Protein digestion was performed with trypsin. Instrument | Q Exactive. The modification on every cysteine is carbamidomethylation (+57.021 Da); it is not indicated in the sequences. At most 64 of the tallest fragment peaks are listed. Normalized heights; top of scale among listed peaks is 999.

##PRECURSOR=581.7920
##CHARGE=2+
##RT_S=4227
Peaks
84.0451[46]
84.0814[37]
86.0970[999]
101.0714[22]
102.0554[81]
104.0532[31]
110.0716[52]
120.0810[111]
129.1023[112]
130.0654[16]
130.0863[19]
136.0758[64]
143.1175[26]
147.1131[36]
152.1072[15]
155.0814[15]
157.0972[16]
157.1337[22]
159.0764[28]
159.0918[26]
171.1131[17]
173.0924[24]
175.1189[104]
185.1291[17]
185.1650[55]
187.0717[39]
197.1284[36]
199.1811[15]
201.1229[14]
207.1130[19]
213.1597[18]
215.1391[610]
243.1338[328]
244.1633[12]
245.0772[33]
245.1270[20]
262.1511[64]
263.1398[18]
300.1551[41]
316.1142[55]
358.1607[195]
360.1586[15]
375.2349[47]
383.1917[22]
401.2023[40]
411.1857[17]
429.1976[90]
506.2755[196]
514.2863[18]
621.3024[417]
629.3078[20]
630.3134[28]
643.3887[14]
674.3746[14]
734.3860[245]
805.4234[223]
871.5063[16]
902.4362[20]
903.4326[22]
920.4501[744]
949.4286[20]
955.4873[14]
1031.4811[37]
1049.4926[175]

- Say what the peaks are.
    84.05 imm. E-H2O
  86.10 imm. L/I
  102.06 imm. E
  104.05 imm. M
  157.13 internal-AI-CO
  159.08 internal-DA-CO
  175.12 y1
  185.13 internal-AI
  187.07 internal-DA
  201.12 internal-LS
  215.14 a2
  243.13 b2
  245.08 internal-ED
  245.13 y2-NH3
  262.15 y2
  300.16 internal-DAI
  316.11 internal-EDA
  358.16 b3
  360.16 internal-IDM
  375.23 y3
  401.20 a4
  411.19 b4-H2O
  429.20 b4
  506.28 y4
  621.30 y5
  734.39 y6
  805.42 y7
  902.44 y8-H2O
  903.43 y8-H2O isotope
  920.45 y8
  1031.48 y9-H2O
  1049.49 y9

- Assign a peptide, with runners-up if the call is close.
  1) LEDAIDMLSR 99%